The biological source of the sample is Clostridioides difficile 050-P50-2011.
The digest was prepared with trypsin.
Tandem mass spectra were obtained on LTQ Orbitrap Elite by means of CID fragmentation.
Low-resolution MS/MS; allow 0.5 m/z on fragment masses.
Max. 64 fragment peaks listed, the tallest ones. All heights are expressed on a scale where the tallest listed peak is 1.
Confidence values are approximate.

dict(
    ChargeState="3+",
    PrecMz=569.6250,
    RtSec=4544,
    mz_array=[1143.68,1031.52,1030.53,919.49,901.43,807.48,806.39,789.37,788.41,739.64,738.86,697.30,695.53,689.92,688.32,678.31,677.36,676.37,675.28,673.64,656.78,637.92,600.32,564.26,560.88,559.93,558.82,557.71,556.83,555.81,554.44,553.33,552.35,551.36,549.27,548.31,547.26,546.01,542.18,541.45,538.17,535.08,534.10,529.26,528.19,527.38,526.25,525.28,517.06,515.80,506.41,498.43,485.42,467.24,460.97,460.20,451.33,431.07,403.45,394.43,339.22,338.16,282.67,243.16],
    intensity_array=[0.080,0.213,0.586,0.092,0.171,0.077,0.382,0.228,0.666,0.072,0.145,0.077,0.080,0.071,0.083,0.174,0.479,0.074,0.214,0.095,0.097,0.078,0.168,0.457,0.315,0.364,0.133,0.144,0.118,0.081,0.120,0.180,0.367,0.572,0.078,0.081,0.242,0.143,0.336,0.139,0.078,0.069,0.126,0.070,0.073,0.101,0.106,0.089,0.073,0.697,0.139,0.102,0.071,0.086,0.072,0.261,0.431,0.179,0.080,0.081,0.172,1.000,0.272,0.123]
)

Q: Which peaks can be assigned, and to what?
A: 338.16 (y2+), 467.24 (y3+), 564.26 (y4+), 282.67 (y4++), 677.36 (y5+), 806.39 (y6+), 919.49 (y7+), 460.20 (y7++), 517.06 (y8++), 738.86 (y12++), 431.07 (b4+), 675.28 (b6+), 788.41 (b7+), 901.43 (b8+), 451.33 (b8++), 1030.53 (b9+), 515.80 (b9++), 1143.68 (b10+), 547.26 (y4-NH3+), 548.31 (y4-NH3+ isotope), 678.31 (y5+ isotope), 807.48 (y6+ isotope), 1031.52 (b9+ isotope)

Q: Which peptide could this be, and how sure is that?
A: TEAEPFILELPEYR
Confidence: secure

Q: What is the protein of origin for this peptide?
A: Ferrous iron transport protein B (feoB2, Q180B7), residues 405 to 418.

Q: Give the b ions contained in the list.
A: b4, b6, b7, b8, b9 and b10.